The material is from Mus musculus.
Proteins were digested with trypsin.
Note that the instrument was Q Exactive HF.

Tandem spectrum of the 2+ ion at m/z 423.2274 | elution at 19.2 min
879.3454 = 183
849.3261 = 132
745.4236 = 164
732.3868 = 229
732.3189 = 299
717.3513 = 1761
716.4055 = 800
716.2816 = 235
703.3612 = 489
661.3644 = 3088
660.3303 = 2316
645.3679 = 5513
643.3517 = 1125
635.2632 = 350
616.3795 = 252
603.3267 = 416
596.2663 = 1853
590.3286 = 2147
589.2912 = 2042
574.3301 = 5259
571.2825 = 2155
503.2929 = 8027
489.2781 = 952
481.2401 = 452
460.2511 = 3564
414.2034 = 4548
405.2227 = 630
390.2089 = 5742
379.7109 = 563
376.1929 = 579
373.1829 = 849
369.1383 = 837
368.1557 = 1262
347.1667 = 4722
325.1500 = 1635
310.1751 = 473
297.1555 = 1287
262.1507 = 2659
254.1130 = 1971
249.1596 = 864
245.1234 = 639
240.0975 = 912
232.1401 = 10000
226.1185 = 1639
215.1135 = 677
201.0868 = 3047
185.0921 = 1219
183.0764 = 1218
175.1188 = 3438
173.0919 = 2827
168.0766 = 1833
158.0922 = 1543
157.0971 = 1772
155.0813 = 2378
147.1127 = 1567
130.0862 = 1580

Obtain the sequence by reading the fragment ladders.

For precursor m/z 423.2274 and charge 2+: neutral mass 844.440 Da.

We read the y series from the C-terminus, starting from water plus a proton (19.018):
y1 175.1188: +156.1010 = R
y2 262.1507: +87.0319 = S
y3 390.2089: +128.0582 = Q
y4 503.2929: +113.0840 = L/I
y5 574.3301: +71.0372 = A
y6 645.3679: +71.0378 = A
y7 716.4055: +71.0376 = A
Last y ion to MH+: 129.04 = E

The assignment is EAAALQSR, and calculation gives its mass as 844.440 Da. Note that the steps do not separate L from I.

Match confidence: 0.99
Fragment ions: 158.0922 is y1-NH3, 173.0919 is a2, 175.1188 is y1, 183.0764 is b2-H2O, 201.0868 is b2, 245.1234 is y2-NH3, 254.1130 is b3-H2O, 262.1507 is y2, 325.1500 is b4-H2O, 373.1829 is y3-NH3, 390.2089 is y3, 503.2929 is y4, 574.3301 is y5, 645.3679 is y6, 716.4055 is y7
Apparently also in the isolation window: QGAEIDGR [z=2] - 232.1401 is y2, 347.1667 is y3, 460.2511 is y4, 589.2912 is y5, 660.3303 is y6, 717.3513 is y7